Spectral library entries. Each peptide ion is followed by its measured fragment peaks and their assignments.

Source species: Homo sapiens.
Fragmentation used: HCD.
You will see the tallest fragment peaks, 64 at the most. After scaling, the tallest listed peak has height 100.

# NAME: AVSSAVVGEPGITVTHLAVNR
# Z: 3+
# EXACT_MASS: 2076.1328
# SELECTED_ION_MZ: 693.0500
#1 120.081;3
#2 129.898;2
#3 143.118;9 [a2]
#4 155.081;4 [int PG]
#5 157.060;4
#6 169.086;4
#7 171.113;17 [b2]
#8 211.756;4
#9 213.123;4
#10 228.097;7
#11 258.144;6 [b3]
#12 272.164;4
#13 283.153;4
#14 306.058;4
#15 327.165;9 [b4-H2O]
#16 345.177;6 [b4]
#17 364.298;4
#18 369.210;4 [int PGIT]
#19 398.203;9 [b5-H2O]
#20 416.212;17 [b5]
#21 452.260;5
#22 515.284;6 [b6]
#23 540.541;5
#24 630.864;7 [y12-NH3 2+]
#25 639.368;100 [y12 2+]
#26 732.402;25 [y14 2+]
#27 762.139;5
#28 781.930;21 [y15 2+]
#29 782.436;27 [y15 2+ isotope]
#30 810.453;24 [y7]
#31 831.974;14
#32 879.493;6
#33 909.516;8 [y8]
#34 1010.563;39 [y9]
#35 1123.654;6 [y10]
#36 1277.740;41 [y12]
#37 1278.728;26
#38 1705.910;6
Confidence: confident, 99%

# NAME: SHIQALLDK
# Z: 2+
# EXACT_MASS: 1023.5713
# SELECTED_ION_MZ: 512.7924
#1 110.072;13 [imm(H)]
#2 120.081;6
#3 122.072;3
#4 129.103;15 [y1-H2O]
#5 130.087;15 [y1-NH3]
#6 136.076;2
#7 147.113;18 [y1]
#8 150.066;2
#9 152.082;6
#10 166.061;5
#11 167.093;8
#12 175.119;4
#13 179.093;9
#14 180.077;3
#15 185.129;3 [int AL]
#16 185.165;2
#17 190.061;2
#18 195.088;11
#19 197.104;10 [a2]
#20 200.103;3 [int QA]
#21 207.088;10 [b2-H2O]
#22 208.072;18
#23 209.093;2
#24 223.155;5 [int HI-CO]
#25 225.098;100 [b2]
#26 226.119;6
#27 242.150;7 [int IQ]
#28 244.130;4 [y2-H2O]
#29 245.113;3 [y2-NH3]
#30 251.151;4 [int HI]
#31 262.140;21 [y2]
#32 274.166;2
#33 295.178;2
#34 296.161;2
#35 298.212;2 [int ALL]
#36 301.187;2
#37 313.188;20 [int IQA]
#38 320.172;7 [b3-H2O]
#39 338.182;24 [b3]
#40 342.203;2 [int LLD]
#41 369.199;2
#42 375.225;16 [y3]
#43 381.251;3
#44 398.277;3
#45 407.205;2
#46 408.262;2
#47 409.250;2
#48 413.239;2 [int ALLD]
#49 426.271;9 [int IQAL]
#50 466.243;4 [b4]
#51 469.277;3 [y8 2+]
#52 478.242;2
#53 488.308;6 [y4]
#54 519.266;3 [b5-H2O]
#55 523.287;3
#56 537.279;12 [b5]
#57 541.295;2
#58 559.346;10 [y5]
#59 632.349;2 [b6-H2O]
#60 650.365;9 [b6]
#61 669.392;5 [y6-H2O]
#62 670.379;12 [y6-NH3]
#63 687.406;9 [y6]
#64 800.489;23 [y7]
Confidence: confident, 99%

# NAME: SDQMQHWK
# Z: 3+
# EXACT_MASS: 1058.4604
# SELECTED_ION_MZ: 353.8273
#1 110.072;47 [imm(H)]
#2 115.051;62
#3 115.058;3
#4 120.081;3
#5 128.071;3
#6 129.066;5
#7 129.103;34 [y1-H2O]
#8 130.066;11
#9 130.087;29 [y1-NH3]
#10 131.082;17
#11 132.081;3
#12 133.061;30
#13 147.113;31 [y1]
#14 157.061;100
#15 159.092;45 [imm(W)]
#16 167.082;43
#17 170.060;11
#18 175.071;32 [a2]
#19 184.108;7
#20 203.066;25 [b2]
#21 209.056;4
#22 214.100;3
#23 215.085;10
#24 220.120;9
#25 221.103;14
#26 226.082;5
#27 227.066;11
#28 242.096;10
#29 243.080;10
#30 244.093;25
#31 248.115;13
#32 249.099;30
#33 264.098;8
#34 266.125;4
#35 270.161;3
#36 285.010;20
#37 288.171;16
#38 292.176;3
#39 296.151;11
#40 298.155;15
#41 315.182;5 [y2-H2O]
#42 316.166;19 [y2-NH3]
#43 324.146;34
#44 333.193;68 [y2]
#45 336.203;5
#46 340.098;4
#47 342.157;7
#48 370.155;14
#49 397.164;11 [int MQH]
#50 420.700;3 [y6-NH3 2+]
#51 424.166;8
#52 435.178;9
#53 451.593;10
#54 470.252;30 [y3]
#55 479.220;10
#56 480.202;16
#57 507.213;17
#58 508.202;13
#59 580.303;10 [y4-H2O]
#60 581.282;20 [y4-NH3]
#61 598.310;3 [y4]
#62 694.308;3
#63 712.281;3
#64 729.349;15 [y5]
Confidence: confident, 99%